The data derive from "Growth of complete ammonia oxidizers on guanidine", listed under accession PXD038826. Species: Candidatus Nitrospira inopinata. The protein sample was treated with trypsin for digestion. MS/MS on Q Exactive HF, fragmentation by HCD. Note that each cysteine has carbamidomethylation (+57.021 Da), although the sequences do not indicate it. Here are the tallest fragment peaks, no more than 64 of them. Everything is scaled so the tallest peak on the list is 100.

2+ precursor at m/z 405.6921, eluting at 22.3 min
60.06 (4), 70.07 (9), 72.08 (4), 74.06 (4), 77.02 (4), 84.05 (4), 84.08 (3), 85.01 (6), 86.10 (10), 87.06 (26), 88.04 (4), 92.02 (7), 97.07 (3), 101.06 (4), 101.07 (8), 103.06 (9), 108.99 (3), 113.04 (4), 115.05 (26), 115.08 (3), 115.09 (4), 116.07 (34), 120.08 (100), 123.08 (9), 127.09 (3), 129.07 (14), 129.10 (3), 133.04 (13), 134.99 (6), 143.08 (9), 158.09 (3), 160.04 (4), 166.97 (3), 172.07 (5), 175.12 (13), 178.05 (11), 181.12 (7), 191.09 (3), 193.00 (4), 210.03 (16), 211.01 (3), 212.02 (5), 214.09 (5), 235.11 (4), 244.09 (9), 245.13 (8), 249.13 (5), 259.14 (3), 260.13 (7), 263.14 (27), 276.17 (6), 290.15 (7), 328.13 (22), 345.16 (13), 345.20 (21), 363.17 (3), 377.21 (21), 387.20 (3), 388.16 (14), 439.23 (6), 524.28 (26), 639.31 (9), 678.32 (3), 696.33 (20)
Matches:
  [Carbamyl]-AGDFTTR, probability 85%
Molecular formula: C33H51N11O13
Mass error: +3.5 ppm
Protein's organism: Candidatus Nitrospira
Observed mass: 809.370 Da
Order not fixed by the main ion series: none
Marked peaks:
60.06 4 unassigned
70.07 9 unassigned
72.08 4 unassigned
74.06 4 imm T
77.02 4 unassigned
84.05 4 unassigned
84.08 3 unassigned
85.01 6 unassigned
86.10 10 unassigned
87.06 26 a1
88.04 4 imm D
92.02 7 unassigned
97.07 3 unassigned
101.06 4 unassigned
101.07 8 unassigned
103.06 9 unassigned
108.99 3 unassigned
113.04 4 unassigned
115.05 26 b1
115.08 3 unassigned
115.09 4 unassigned
116.07 34 unassigned
120.08 100 imm F
123.08 9 unassigned
127.09 3 unassigned
129.07 14 unassigned
129.10 3 unassigned
133.04 13 unassigned
134.99 6 unassigned
143.08 9 unassigned
158.09 3 y1-NH3
160.04 4 unassigned
166.97 3 unassigned
172.07 5 b2
175.12 13 y1
178.05 11 unassigned
181.12 7 unassigned
191.09 3 unassigned
193.00 4 unassigned
210.03 16 unassigned
211.01 3 unassigned
212.02 5 unassigned
214.09 5 unassigned
235.11 4 unassigned
244.09 9 unassigned
245.13 8 unassigned
249.13 5 unassigned
259.14 3 y2-NH3
260.13 7 unassigned
263.14 27 unassigned
276.17 6 y2
290.15 7 unassigned
328.13 22 unassigned
345.16 13 unassigned
345.20 21 unassigned
363.17 3 unassigned
377.21 21 y3
387.20 3 unassigned
388.16 14 unassigned
439.23 6 unassigned
524.28 26 y4
639.31 9 y5
678.32 3 y6-H2O
696.33 20 y6